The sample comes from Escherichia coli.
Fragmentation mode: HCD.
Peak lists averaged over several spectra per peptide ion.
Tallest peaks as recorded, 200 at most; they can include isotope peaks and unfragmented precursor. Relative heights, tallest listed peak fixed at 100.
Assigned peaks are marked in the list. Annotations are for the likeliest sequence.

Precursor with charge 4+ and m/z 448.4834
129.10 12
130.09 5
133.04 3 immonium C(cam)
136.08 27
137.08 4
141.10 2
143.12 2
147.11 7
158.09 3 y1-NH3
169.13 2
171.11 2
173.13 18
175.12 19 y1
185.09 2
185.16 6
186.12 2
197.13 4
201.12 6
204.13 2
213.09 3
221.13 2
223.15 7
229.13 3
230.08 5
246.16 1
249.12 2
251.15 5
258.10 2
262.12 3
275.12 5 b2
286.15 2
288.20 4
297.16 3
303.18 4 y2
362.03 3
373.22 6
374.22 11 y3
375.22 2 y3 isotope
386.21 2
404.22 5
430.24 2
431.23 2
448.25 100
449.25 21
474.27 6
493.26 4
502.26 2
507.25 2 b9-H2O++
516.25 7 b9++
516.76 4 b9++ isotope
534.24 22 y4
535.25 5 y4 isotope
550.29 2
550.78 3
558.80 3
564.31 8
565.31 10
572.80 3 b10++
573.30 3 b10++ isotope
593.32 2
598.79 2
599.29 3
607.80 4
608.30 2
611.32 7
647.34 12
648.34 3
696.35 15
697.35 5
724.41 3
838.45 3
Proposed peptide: HHKPAPDTFLLC[+57.0215]AQR (prob. 99%)
Chemical formula: C79H123N25O21S
Monoisotopic mass: 1789.9046 Da
Matched intensity: 19%
Backbone bonds with an ion: 7 of 14